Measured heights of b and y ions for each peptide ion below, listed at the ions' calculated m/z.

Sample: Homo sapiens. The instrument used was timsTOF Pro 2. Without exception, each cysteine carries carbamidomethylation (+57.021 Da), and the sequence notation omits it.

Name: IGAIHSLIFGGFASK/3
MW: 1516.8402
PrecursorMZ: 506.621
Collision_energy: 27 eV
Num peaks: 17
290.1661 55 b6^2+
357.1845 43 y7^2+
452.2504 28 y4
492.2929 42 b5
509.2718 32 y5
566.2933 100 y6
579.3250 68 b6
582.3140 61 y11^2+
638.8561 39 y12^2+
692.4090 44 b7
702.8853 67 y14^2+
713.3617 47 y7
805.4930 36 b8
826.4457 86 y8
939.5298 21 y9
1026.5619 25 y10
1163.6207 16 y11

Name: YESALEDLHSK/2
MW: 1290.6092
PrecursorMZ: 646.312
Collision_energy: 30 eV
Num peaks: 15
293.1132 84 b2
371.2037 100 y3
380.1452 95 b3
564.2664 70 b5
599.3148 52 y5
693.3090 39 b6
728.3574 73 y6
808.3359 87 b7
841.4414 65 y7
912.4785 68 y8
921.4200 48 b8
999.5106 82 y9
1058.4789 88 b9
1128.5531 12 y10
1145.5110 38 b10

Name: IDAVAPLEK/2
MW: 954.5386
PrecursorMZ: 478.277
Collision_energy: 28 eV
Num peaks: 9
229.1183 44 b2
300.1554 13 b3
389.2395 43 y3
486.2922 66 y4
557.3293 100 y5
567.3137 36 b6
656.3978 37 y6
727.4349 80 y7
842.4618 40 y8

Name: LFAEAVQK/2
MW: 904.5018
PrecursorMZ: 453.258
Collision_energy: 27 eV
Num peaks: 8
275.1714 32 y2
332.1969 44 b3
374.2398 50 y3
445.2769 74 y4
574.3195 34 y5
631.3450 61 b6
645.3566 100 y6
792.4250 83 y7

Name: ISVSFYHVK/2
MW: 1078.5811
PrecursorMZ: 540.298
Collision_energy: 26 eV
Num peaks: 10
201.1234 28 b2
246.1812 40 y2
300.1918 38 b3
546.3035 22 y4
693.3719 49 y5
697.3555 21 b6
780.4039 77 y6
879.4723 48 y7
933.4828 24 b8
966.5043 100 y8

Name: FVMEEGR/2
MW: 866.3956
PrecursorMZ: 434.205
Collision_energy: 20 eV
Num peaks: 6
232.1404 13 y2
247.1441 20 b2
361.1830 12 y3
490.2256 19 y4
621.2661 100 y5
720.3345 15 y6

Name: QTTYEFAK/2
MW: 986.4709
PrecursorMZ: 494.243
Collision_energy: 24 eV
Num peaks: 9
218.1499 45 y2
365.2183 50 y3
494.2245 45 b4
494.2609 100 y4
623.2672 69 b5
657.3243 58 y5
758.3719 72 y6
770.3356 50 b6
859.4196 26 y7

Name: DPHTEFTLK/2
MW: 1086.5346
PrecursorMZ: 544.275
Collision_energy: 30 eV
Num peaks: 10
350.1459 5 b3
361.2445 43 y3
451.1936 23 b4
508.3130 31 y4
580.2361 43 b5
637.3555 100 y5
727.3046 34 b6
738.4033 51 y6
828.3522 66 b7
875.4622 60 y7

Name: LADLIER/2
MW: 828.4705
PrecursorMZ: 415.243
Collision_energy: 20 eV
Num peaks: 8
300.1554 50 b3
304.1616 92 y2
413.2395 44 b4
417.2456 51 y3
526.3235 32 b5
530.3297 70 y4
645.3566 91 y5
716.3937 100 y6

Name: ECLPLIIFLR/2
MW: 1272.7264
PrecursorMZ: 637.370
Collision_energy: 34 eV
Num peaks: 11
288.2030 25 y2
290.0805 37 b2
403.1646 48 b3
435.2714 25 y3
548.3555 33 y4
613.3014 35 b5
661.4396 25 y5
726.3855 38 b6
774.5236 29 y6
871.5764 100 y7
984.6605 28 y8

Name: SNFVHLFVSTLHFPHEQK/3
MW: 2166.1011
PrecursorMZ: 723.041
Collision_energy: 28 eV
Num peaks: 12
275.1714 33 y2
349.1506 35 b3
393.2007 50 y6^2+
541.2729 55 y4
638.3256 20 y5
691.8644 83 b12^2+
765.3986 47 b13^2+
860.4519 31 y14^2+
909.9861 43 y15^2+
922.4530 100 y7
1031.5309 35 b9
1245.6626 36 b11